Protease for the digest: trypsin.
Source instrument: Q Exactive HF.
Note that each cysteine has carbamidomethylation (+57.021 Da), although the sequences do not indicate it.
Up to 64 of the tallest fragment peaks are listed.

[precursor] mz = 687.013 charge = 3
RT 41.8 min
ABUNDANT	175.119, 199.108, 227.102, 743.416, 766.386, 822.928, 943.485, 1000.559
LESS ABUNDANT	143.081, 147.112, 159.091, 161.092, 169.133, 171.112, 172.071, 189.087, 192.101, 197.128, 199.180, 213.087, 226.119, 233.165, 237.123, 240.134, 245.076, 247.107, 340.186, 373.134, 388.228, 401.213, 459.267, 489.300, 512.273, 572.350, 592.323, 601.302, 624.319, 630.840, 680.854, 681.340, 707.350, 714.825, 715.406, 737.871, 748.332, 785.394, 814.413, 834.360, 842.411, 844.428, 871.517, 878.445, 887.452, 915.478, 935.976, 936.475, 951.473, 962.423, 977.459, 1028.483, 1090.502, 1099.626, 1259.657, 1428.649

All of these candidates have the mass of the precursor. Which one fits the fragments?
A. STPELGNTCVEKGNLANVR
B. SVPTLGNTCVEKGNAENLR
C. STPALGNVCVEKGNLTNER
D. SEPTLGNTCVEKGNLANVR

A - STPELGNTCVEKGNLANVR.

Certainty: 0.99
Explained peaks: 161.09 a2; 171.11 LG internal; 172.07 GN internal; 175.12 y1; 189.09 b2; 199.11 TP internal; 227.10 PE internal; 340.19 PEL internal; 388.23 y3; 459.27 y4; 572.35 y5; 624.32 y17(3+); 680.85 y12(2+); 681.34 prec-NH3(3+); 737.87 y13(2+); 743.42 y7; 766.39 y14(2+); 814.41 y15-NH3(2+); 822.93 y15(2+); 871.52 y8; 878.45 y16-H2O(2+); 887.45 y16(2+); 935.98 y17(2+); 936.48 y17(2+)+i; 1000.56 y9; 1099.63 y10; 1259.66 y11